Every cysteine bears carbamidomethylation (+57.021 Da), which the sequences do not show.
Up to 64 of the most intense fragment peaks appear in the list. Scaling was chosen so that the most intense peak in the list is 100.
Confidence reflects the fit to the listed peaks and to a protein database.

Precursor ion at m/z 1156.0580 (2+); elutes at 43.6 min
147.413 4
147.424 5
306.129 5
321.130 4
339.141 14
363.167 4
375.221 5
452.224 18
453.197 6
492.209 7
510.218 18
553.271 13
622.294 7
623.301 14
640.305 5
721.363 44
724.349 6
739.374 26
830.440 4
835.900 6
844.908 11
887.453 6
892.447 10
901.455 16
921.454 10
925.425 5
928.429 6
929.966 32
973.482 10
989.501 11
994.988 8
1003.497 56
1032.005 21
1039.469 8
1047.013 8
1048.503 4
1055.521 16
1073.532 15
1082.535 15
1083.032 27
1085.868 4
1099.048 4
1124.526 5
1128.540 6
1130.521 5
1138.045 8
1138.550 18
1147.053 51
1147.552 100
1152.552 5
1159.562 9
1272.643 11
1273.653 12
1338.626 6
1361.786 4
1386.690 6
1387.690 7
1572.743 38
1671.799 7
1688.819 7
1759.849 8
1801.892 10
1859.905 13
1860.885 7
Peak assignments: y3 +GTE 306.129, y4 +F 453.197, y5 +G 510.218, y6 +L 623.301, y7 +T 724.349, y9 +SN 925.425, y10 +N 1039.469, y11 +I 1152.552, y12 +W 1338.626, y14 +PH 1572.743, y15 +V 1671.799, y17 +TS 1859.905, y19++ +HL 1055.521, y20++ +S 1099.048, b3 +NSH 339.141, b4 +L 452.224, b5 +T 553.271, b6 +S 640.305, b7 +V 739.374, b9 +PH 973.482, b10 +W 1159.562, b11 +I 1272.643, b12 +N 1386.690, b15 +SNT 1688.819, b15++ 844.908, b16 +L 1801.892, b16++ 901.455, b17++ +G 929.966, b18++ +F 1003.497, b19++ +G 1032.005, b20++ +T 1082.535, y5-H2O 492.209, y19-NH3++ 1047.013, b3-H2O 321.130, b6-H2O 622.294, b7-H2O 721.363, b15-H2O++ 835.900, b16-H2O++ 892.447, b17-NH3++ 921.454, b18-NH3++ 994.988, b20-H2O++ 1073.532, prec-H2O++ 1147.053, prec-NH3++ 1147.552, internal GFGT 363.167, b20++ M+1 1083.032, b11 M+1 1273.653, b12 M+1 1387.690
ID: NSHLTSVPHWINSNTLGFGTE 99%
Modified residues: none; Chemical formula: C102H151N29O33; Monoisotopic mass: 2310.1029 Da; Precursor mass error: -0.6 ppm; Bond coverage: 18 of 20; Neutral mass: 2310.101 Da; Order taken from the database: P8-H9, S13-N14

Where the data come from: Recorded for this sample: run type: standard. For these spectra the fragmentation method was HCD. No biological sample was used; the peptides were synthesised.